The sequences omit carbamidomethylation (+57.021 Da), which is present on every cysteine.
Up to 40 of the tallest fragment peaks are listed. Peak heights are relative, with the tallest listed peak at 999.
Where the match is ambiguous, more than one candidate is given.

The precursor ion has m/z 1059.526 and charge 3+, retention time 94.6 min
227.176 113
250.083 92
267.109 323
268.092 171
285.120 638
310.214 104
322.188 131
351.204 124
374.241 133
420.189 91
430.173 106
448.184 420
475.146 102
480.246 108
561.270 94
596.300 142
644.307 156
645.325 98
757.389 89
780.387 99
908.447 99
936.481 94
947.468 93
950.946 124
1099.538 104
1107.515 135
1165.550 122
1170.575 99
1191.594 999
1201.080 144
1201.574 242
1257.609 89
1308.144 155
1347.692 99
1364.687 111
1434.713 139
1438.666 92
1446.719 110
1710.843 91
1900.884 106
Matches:
1. IITVHNDDTKETVFESGVPFDETIDGGLK	fairly confident, 90%
Modified residues: none; Calculated monoisotopic mass: 3175.5561 Da; Matched intensity: 31%; Bonds covered: 8 of 28; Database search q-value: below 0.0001; Order not shown by the fragments: T3-D8, T9-V13, F14-E15, G17-V18, P19-F20, D21-D25, G26-K29
Identified fragments:
y11	1191.594
y11^2+	596.300
y14	1434.713
y4	374.241
b2	227.176
b3-H2O	310.214
b8	908.447
y13	1347.692
y9	947.468
y16	1710.843

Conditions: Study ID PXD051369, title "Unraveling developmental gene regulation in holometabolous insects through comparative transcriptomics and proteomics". Species sampled: Bombyx mori. Cryo-milled whole animals lysed in LDS/DTT, short NuPAGE gel run, in-gel trypsin digestion, C18 StageTips; 50 cm C18 nanoLC, Orbitrap Exploris 480, positive mode, top-20 DDA; MaxQuant LFQ. Recorded for this sample: material: whole animal; time: pupa, day 3 post-pupation; stage: pupa. Protease for the digest: trypsin. Spectra from Orbitrap Exploris 480, fragmentation method HCD.